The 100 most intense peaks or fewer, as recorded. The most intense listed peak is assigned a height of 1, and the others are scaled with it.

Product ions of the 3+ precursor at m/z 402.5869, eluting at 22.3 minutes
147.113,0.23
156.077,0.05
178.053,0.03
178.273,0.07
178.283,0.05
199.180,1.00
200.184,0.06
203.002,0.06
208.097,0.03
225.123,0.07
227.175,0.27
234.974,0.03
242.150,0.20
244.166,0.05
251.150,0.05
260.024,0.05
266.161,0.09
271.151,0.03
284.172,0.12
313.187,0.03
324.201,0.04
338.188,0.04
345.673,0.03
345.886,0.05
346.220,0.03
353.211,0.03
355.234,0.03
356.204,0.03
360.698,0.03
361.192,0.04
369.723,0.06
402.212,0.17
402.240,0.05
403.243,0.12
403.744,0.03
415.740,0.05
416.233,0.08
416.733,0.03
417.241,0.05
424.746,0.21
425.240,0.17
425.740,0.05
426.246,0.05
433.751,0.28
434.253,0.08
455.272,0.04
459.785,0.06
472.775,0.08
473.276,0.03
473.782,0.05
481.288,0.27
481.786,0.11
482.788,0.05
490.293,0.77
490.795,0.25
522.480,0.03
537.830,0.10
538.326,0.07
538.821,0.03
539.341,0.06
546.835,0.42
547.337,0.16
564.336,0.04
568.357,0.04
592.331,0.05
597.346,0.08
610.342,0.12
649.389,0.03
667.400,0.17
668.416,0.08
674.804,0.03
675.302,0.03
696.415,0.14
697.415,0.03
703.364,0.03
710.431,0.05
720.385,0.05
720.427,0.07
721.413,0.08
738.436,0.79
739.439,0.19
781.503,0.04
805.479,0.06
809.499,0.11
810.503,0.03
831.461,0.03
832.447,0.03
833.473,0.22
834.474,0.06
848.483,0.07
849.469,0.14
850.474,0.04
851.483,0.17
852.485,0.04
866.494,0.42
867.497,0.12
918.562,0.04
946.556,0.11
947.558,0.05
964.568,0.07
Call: ILLQAQRVHK
Confidence: confident, 99%
Modified residues: none
Chemical formula: C54H96N18O13
Theoretical neutral mass: 1204.7404 Da
Mass error: -1.3 ppm
Explained intensity: 59%
Bonds covered: 8 of 9
Protein: Protein FAM124A (FAM124A, Q86V42)
Protein positions: 275-284
Precursor neutral mass: 1204.739 Da
Residues whose order the peaks leave open: R7-V8
Matched peaks: 199.180 is a2, 738.436 is y6, 490.293 is y8^2, 546.835 is y9^2, 866.494 is y7, 433.751 is y7^2, 227.175 is b2, 490.795 is y8^2 isotope, 147.113 is y1, 242.150 is internal-LQ, 739.439 is y6 isotope, 425.240 is y7-NH3^2, 667.400 is y5, 547.337 is y9^2 isotope, 849.469 is y7-NH3, 867.497 is y7 isotope, 284.172 is y2, 266.161 is y2-H2O, 434.253 is y7^2 isotope, 721.413 is y6-NH3, 200.184 is a2 isotope, 369.723 is y6^2, 539.341 is y4, 426.246 is y7-NH3^2 2nd isotope, 425.740 is y7-NH3^2 isotope, 850.474 is y7-NH3 isotope, 455.272 is internal-AQRV, 355.234 is internal-LLQ, 313.187 is internal-LQA, 356.204 is internal-AQR

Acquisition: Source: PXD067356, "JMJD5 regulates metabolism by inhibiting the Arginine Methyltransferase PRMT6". The study covers Homo sapiens and Mus musculus. Experimental condition: genotype: JMJD5 wild type. The protein sample was treated with trypsin for digestion. Setup: Orbitrap Fusion Lumos, HCD.